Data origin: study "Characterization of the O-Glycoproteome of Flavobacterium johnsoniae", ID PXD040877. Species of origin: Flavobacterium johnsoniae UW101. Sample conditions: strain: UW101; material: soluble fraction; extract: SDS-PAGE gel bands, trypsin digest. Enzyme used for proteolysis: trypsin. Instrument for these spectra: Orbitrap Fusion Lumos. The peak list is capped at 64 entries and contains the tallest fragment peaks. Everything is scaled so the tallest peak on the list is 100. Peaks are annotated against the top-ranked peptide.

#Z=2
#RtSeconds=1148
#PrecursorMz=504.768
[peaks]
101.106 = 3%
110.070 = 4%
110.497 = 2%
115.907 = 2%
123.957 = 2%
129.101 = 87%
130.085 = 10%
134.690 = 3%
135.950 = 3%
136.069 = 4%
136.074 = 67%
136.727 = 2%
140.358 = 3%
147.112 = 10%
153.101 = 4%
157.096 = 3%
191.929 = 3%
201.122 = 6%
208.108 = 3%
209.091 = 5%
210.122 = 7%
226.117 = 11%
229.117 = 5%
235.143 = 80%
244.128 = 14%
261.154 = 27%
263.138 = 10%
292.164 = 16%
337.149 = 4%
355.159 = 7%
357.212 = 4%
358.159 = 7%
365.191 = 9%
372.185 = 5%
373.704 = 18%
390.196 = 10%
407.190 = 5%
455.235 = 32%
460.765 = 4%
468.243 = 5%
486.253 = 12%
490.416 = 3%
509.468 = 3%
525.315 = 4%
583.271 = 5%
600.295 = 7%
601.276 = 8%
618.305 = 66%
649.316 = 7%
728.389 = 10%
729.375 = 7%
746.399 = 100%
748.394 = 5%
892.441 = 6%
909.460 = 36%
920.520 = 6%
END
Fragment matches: y1 +K (147.112); y2 +N (261.154); y3 +E (390.196); y5 +DL (618.305); y6 +K (746.399); y6++ (373.704); y7 +Y (909.460); y7++ (455.235); b2 +VY (263.138); y1-H2O (129.101); y1-NH3 (130.085); y2-NH3 (244.128); y3-H2O (372.185); y4-NH3 (486.253); y5-H2O (600.295); y5-NH3 (601.276); y6-H2O (728.389); y6-NH3 (729.375); y6-NH3++ (365.191); y7-NH3 (892.441); a2 (235.143); internal DL-CO (201.122); internal DL (229.117); internal YK (292.164); internal KDL (357.212); internal DLE (358.159); internal YKD (407.190); imm(K) (101.106); imm(Y) (136.074)
Plausible peptides: {"VYKDLENK": "99%"}
PTMs: none | Theoretical neutral mass: 1007.5288 Da | Intensity explained: 86% | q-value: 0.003 | From protein: Inorganic pyrophosphatase (ppa, A5FJW5) | Position in protein: 131-138 | Protein's organism: Flavobacterium johnsoniae